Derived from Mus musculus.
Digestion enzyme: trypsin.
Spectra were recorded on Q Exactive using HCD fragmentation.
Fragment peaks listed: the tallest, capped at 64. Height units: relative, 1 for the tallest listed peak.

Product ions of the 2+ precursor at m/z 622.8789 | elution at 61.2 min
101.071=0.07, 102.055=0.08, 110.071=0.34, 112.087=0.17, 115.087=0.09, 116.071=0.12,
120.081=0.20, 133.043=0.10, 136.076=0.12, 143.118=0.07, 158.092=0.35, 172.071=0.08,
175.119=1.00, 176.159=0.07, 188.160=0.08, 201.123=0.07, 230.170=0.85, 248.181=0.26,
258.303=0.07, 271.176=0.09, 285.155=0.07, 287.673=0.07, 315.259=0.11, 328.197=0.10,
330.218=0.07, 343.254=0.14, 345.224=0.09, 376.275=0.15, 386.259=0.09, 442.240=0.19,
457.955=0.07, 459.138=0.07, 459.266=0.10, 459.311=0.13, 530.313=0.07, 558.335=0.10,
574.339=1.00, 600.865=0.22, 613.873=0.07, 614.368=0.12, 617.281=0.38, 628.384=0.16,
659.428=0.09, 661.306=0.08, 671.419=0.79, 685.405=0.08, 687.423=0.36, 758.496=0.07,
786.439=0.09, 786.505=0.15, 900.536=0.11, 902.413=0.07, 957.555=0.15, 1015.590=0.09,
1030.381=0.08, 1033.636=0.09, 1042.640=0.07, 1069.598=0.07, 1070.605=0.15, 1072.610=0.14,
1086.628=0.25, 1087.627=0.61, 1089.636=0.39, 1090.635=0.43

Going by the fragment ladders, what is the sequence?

The precursor m/z of 622.8789 at charge 2+ translates to a neutral mass of 1243.743 Da.

y ions: C-terminus first, starting mass water plus a proton (19.018):
y1 175.119: +156.101 = R
y3 345.224: +170.105 = possibly A + V, or G + L/I
y4 459.266: +114.042 = N
y5 558.335: +99.069 = V
y6 671.419: +113.084 = L/I
y7 786.439: +115.020 = D
Whole peptide (MH+) minus the last y ion: 458.31 = possibly K(+229.16) + T

Beginning at a proton (1.007), read the b ions from the N-terminus:
b2 459.311: +458.304 = possibly K(+229.16) + T
b3 574.339: +115.028 = D
b4 687.423: +113.084 = L/I
b6 900.536: +213.113 = possibly G + R, or N + V
b7 957.555: +57.019 = G
From the last b ion to the whole peptide (MH+, less water): 269.18 = possibly L/I + R

Given the precursor mass, the b ion at 957.555 and the y ion at 175.119 break bonds that are 113.08 apart: L/I

The steps fix (458.304 Da)DLVNGLR, where a mass stands for residues that they leave open. L = Leu or Ile.

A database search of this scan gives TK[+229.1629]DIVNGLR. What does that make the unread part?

458.304: TK[+229.1629], 458.306 by calculation
Peptide mass: 1243.745 Da (calculated).

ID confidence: 0.99
Marked peaks: 112.087: imm. R-NH3 | 158.092: y1-NH3 | 172.071: int(NG) | 175.119: y1 | 230.170: cleaved tag | 271.176: y2-NH3 | 285.155: int(NGL) | 328.197: y3-NH3 | 345.224: y3 | 442.240: y4-NH3 | 459.266: y4 | 459.311: b2 | 558.335: y5 | 574.339: b3 | 613.873: parent-H2O++ | 614.368: parent-NH3++ | 659.428: a4 | 671.419: y6 | 687.423: b4 | 786.439: y7 | 900.536: b6 | 957.555: b7